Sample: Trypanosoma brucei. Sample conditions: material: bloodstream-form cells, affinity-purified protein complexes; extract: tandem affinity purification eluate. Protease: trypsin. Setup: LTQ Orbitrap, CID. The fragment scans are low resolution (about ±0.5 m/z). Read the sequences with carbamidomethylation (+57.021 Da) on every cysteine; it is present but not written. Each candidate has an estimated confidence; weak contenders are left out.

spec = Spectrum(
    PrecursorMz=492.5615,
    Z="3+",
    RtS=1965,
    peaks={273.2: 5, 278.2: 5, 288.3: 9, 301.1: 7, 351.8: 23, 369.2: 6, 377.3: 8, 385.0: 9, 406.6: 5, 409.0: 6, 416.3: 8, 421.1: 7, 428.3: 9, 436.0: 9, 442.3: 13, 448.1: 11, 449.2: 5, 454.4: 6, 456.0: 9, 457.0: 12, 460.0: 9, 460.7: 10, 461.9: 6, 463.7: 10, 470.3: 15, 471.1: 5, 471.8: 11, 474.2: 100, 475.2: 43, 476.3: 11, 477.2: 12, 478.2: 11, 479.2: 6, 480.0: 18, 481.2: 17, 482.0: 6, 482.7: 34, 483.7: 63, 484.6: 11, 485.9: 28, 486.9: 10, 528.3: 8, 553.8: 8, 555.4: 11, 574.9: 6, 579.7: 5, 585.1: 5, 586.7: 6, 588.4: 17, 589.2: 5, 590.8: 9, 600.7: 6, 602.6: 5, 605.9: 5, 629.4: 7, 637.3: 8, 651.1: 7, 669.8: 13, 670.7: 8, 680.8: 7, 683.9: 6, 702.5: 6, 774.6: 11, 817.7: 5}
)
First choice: HYASSIDFADHGR (99%)
Modifications: none
Molecular formula: C64H90N20O21
Calculated monoisotopic mass: 1474.6589 Da
Error: +2.5 ppm
Matched intensity: 9%
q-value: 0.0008
Protein match: Guanine nucleotide-binding beta subunit-like protein (Tb11.02.2510, Q385S8)
Taxon: Trypanosoma brucei
Order not shown by the fragments: H1-Y2, A3-I6, A9-R13
Fragment assignments: 351.8 -> y6++ | 555.4 -> y5 | 588.4 -> y11++ | 702.5 -> y6 | 774.6 -> b7 | 817.7 -> y7